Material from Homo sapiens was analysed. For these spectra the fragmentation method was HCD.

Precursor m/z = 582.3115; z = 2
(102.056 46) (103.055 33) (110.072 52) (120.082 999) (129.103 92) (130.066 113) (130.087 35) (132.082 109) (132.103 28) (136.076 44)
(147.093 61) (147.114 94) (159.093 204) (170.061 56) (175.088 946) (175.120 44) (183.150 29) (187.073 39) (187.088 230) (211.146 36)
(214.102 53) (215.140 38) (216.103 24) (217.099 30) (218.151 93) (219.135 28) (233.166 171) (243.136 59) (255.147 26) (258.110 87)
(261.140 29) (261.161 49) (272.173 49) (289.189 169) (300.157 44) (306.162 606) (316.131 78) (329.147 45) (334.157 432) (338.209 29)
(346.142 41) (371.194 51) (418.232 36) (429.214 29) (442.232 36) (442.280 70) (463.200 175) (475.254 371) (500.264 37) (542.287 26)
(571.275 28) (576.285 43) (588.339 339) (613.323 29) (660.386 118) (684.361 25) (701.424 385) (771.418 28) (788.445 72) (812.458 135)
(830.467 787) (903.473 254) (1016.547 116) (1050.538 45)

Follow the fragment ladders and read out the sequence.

Precursor (2+) at m/z 582.3115: neutral mass 1162.608 Da.

y series, read from the C-terminus, starting from water plus a proton (19.018):
y1 147.114: +128.096 = K
y2 218.151: +71.037 = A
y3 289.189: +71.038 = A
y4 418.232: +129.043 = E
y5 475.254: +57.022 = G
y6 588.339: +113.085 = L/I
y7 701.424: +113.085 = L/I
y8 830.467: +129.043 = E
y9 1016.547: +186.080 = W
Remainder from the last y ion to MH+: 147.07 = F

b ladder as read from the N-terminus, with a proton (1.007) as the base:
b2 334.157: +333.150 = perhaps F + W (order unknown)
b3 463.200: +129.043 = E
b4 576.285: +113.085 = L/I

The assignment is FWELIGEAAK, and calculation gives its mass as 1162.602 Da. These steps cannot tell L from I.

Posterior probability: 99%
Labelled peaks: 102.056 imm E | 120.082 imm F | 129.103 y(1)-H2O+ | 130.087 y(1)-NH3+ | 147.114 y(1)+ | 159.093 imm W | 187.073 GE internal | 215.140 EL-CO internal | 218.151 y(2)+ | 243.136 EL internal | 258.110 GEA internal | 289.189 y(3)+ | 300.157 IGE internal | 306.162 a(2)+ | 316.131 WE internal | 329.147 GEAA internal | 334.157 b(2)+ | 371.194 IGEA internal | 418.232 y(4)+ | 429.214 WEL internal | 463.200 b(3)+ | 475.254 y(5)+ | 500.264 y(9)-NH3++ | 576.285 b(4)+ | 588.339 y(6)+ | 701.424 y(7)+ | 812.458 y(8)-H2O+ | 830.467 y(8)+ | 1016.547 y(9)+